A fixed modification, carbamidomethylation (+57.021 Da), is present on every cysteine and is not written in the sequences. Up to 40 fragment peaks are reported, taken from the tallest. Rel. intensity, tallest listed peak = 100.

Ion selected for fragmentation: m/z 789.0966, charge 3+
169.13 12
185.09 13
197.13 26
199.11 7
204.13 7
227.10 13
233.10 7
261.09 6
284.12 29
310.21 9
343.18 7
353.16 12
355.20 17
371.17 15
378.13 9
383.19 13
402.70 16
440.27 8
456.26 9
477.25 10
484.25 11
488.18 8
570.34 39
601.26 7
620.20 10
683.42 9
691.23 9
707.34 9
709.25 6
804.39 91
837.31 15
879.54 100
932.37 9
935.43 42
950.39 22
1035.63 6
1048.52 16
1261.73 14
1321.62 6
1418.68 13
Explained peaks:
y(6)+	570.34
y(7)+ +I	683.42
y(9)+ +PV	879.54
y(9)++	440.27
y(11)+ +GV	1035.63
y(13)+ +PE	1261.73
y(5)-NH3+	456.26
internal PEG	284.12
internal PVI	310.21
internal PEGV	383.19
Candidates, best first:
1. QFEGLDTVLTPEGVPVIPGVAAR [0.60]
Likely co-fragmented peptide: EMFDDAQIPSWIMPTECIGK (3+), giving y(2)+ 204.13, b(2)+ 261.09, y(4)+ 477.25, y(6)+ 707.34, b(6)+ 709.25, y(7)+ 804.39, b(7)+ 837.31, y(8)+ 935.43, b(8)+ 950.39, y(9)+ 1048.52, y(11)+ 1321.62, y(12)+ 1418.68

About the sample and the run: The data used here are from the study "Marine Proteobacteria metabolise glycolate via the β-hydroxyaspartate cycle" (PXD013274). Sample species: Paracoccus denitrificans PD1222. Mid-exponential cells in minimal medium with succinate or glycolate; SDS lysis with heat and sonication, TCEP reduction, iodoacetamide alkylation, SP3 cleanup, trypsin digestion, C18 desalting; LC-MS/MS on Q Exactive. Conditions of this sample: strain: PD1222; material: cells; time: mid-exponential phase; extract: SDS lysate, tryptic peptides (SP3). Digestion: trypsin. Instrument for these spectra: Q Exactive.